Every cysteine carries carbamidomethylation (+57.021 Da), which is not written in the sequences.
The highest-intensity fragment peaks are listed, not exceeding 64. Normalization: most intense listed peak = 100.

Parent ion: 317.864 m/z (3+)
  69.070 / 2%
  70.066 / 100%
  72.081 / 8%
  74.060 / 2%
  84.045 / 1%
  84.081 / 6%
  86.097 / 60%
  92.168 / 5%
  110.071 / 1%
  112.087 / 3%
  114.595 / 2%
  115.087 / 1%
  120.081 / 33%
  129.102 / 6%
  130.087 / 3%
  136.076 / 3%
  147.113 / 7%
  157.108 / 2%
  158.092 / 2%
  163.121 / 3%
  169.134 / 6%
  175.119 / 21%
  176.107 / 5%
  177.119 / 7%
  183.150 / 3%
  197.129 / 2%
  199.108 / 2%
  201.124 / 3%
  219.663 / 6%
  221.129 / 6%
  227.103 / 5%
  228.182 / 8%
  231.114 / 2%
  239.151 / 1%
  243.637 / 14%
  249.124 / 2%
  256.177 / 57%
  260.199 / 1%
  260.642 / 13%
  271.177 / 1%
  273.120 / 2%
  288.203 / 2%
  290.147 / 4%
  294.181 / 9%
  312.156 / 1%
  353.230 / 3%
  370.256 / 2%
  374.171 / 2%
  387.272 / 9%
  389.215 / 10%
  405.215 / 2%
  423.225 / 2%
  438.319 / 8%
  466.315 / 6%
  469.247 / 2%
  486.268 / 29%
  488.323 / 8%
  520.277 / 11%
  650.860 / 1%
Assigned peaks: 70.066: immonium P; 72.081: immonium V; 86.097: immonium L/I; 112.087: immonium R-NH3; 120.081: b2-NH3++; 157.108: y1-H2O; 158.092: y1-NH3; 169.134: internal VP-CO; 175.119: y1; 177.119: b3++; 197.129: internal VP; 228.182: a2; 239.151: b2-NH3; 243.637: y4++; 256.177: b2; 273.120: y2-NH3; 290.147: y2; 312.156: internal PVD; 353.230: b3; 389.215: y3; 438.319: a4; 466.315: b4; 486.268: y4
Best match: RVPIPVDR
ID confidence: almost certain, 99%
Modifications: none; Calculated mass: 950.5661 Da; Intensity explained: 73%; Cleavages seen: 6 of 7; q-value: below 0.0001; Residues whose order the peaks leave open: R1-V2

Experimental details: Species of origin: Mus musculus. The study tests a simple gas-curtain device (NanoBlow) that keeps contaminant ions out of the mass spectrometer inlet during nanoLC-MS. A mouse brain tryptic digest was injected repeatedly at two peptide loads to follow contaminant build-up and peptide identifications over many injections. Sample details: material: brain tryptic digest; dose: 100 ng peptide injected. Cleavage enzyme: trypsin. The measurements used Q Exactive as the mass spectrometer and HCD for fragmentation.